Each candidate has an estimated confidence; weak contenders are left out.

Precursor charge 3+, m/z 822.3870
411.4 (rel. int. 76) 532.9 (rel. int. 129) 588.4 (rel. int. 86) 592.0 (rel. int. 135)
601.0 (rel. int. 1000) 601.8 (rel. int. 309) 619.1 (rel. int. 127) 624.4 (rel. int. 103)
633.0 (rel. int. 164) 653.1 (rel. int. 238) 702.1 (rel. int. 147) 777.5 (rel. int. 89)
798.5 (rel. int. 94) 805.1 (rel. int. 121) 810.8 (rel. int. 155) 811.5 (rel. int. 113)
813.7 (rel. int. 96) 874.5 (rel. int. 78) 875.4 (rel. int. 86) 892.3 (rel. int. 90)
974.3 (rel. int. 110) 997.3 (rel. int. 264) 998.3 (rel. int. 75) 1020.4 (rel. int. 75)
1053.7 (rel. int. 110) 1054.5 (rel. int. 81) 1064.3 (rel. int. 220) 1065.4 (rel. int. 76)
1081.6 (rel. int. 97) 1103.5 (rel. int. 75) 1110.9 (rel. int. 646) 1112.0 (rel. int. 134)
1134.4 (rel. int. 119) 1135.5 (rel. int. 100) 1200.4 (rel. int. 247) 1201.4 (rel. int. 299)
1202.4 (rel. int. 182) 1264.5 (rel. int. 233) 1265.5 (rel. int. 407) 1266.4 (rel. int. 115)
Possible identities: {"LMN[Deamidated]LDQEHLGIPETDYSC[Methylthio]VIK": "likely", "LMNLDQ[Deamidated]EHLGIPETDYSC[Methylthio]VIK": "long shot", "LMNLDQEHLGIPETDYSC[Methylthio]VIK as its M+1 isotope": "long shot"}
Protein match: DNA sliding clamp PCNA (BEMITA_LOCUS6094, A0A9P0A718); Residues: 118-138; Species: Bemisia tabaci; Neutral mass: 2464.139 Da
Fragment ions, taking the likeliest candidate:
601.0	y10++
624.4	b11-H2O++
633.0	b11++
810.8	y14++
875.4	y15++
974.3	y8
997.3	y17++
1053.7	y18++ or b18++
1110.9	y19++
1134.4	b10-H2O
1135.5	b10-H2O 13C
1200.4	y10
1265.5	b11
1266.4	b11 13C

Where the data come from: Species of origin: Bemisia tabaci. Adults ground in liquid nitrogen, TCA-acetone precipitation, urea solubilisation, DTT reduction, MMTS blocking, trypsin digestion, SPE desalting; nanoLC C18 on LTQ Orbitrap Velos, top-10 DDA, triplicate injections with blanks. The protease here was trypsin. Mass spectrometer: LTQ Orbitrap Velos. Expect fragment mass errors of up to 0.5 m/z.